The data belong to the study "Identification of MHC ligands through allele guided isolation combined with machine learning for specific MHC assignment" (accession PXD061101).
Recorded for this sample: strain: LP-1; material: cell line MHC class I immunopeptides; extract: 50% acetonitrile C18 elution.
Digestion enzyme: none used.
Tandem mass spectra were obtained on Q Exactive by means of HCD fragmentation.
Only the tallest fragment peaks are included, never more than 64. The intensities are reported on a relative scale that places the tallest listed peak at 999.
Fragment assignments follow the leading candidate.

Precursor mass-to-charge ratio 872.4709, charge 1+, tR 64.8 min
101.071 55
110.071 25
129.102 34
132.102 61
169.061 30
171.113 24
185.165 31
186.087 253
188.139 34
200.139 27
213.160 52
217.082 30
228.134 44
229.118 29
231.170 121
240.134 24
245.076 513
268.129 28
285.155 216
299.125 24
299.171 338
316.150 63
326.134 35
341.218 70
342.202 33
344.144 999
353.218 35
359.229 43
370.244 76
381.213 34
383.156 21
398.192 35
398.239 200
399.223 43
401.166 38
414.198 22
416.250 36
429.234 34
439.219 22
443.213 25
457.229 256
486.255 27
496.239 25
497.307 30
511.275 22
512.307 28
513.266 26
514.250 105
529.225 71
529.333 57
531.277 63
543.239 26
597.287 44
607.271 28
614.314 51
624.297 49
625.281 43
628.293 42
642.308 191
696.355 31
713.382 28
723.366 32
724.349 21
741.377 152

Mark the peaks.
y1	132.102
y2	231.170
y3	359.229
y4	416.250
y5	529.333
b2	245.076
b3	344.144
b4	457.229
b5	514.250
b6	642.308
b7	741.377
y2-18	213.160
y3-18	341.218
y4-18	398.239
y4-17	399.223
y5-17	512.307
b4-18	439.219
b5-18	496.239
b6-18	624.297
b6-17	625.281
b7-18	723.366
b7-17	724.349
a2	217.082
a3	316.150
a4	429.234
a5	486.255
a6	614.314
a7	713.382
int(IG)	171.113
int(GQ)	186.087
int(QV-28)	200.139
int(QV)	228.134
int(EV)	229.118
int(GQV)	285.155
int(IGQ)	299.171
int(EVI)	342.202
Q immonium	101.071

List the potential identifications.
{"DEVIGQVL": "99%"}

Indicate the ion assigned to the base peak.
m/z 344.144 is identified as b3, representing the first 3 residues (DEV), charge 1+.